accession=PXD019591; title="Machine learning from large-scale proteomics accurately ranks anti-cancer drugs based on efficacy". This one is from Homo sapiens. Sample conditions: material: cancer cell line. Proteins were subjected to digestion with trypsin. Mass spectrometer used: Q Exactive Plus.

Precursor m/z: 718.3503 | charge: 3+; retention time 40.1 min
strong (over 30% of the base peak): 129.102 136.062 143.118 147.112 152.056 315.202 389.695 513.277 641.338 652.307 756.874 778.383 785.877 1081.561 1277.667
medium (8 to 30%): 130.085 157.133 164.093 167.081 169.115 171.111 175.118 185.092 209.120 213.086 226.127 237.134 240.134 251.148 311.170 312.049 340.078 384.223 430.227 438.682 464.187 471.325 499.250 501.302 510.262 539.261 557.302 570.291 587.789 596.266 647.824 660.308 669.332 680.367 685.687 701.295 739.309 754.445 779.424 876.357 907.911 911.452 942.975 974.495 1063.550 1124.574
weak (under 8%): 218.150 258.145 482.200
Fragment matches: 147.112 y1, 218.150 y2, 315.202 y3, 482.200 y4, 739.309 y7, 876.357 y8, 438.682 y8^2+, 171.111 b2, 258.145 b3, 430.227 b5, 680.367 b7, 1081.561 b11, 1277.667 b13, 129.102 y1-18, 130.085 y1-17, 384.223 y4-98, 464.187 y4-18, 499.250 y5-98, 570.291 y6-98, 778.383 y8-98, 389.695 y8-98^2+, 974.495 y10-98, 756.874 y15-98^2+, 942.975 y19-98^2+, 240.134 b3-18, 311.170 b4-18, 1063.550 b11-18, 143.118 a2, 685.687 precursor-98^3+, 237.134 int HV, 251.148 int LH
Match: GISATLHVTSNPVHAADS(+79.97)PAK (confidence 0.99)
Elemental formula: C89H146N27O33P; Backbone bonds with an ion: 11 of 20; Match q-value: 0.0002; Source protein: Nuclear factor related to kappa-B-binding protein (NFRKB, Q6P4R8); Position in protein: 1005-1025; Measured neutral mass: 2152.029 Da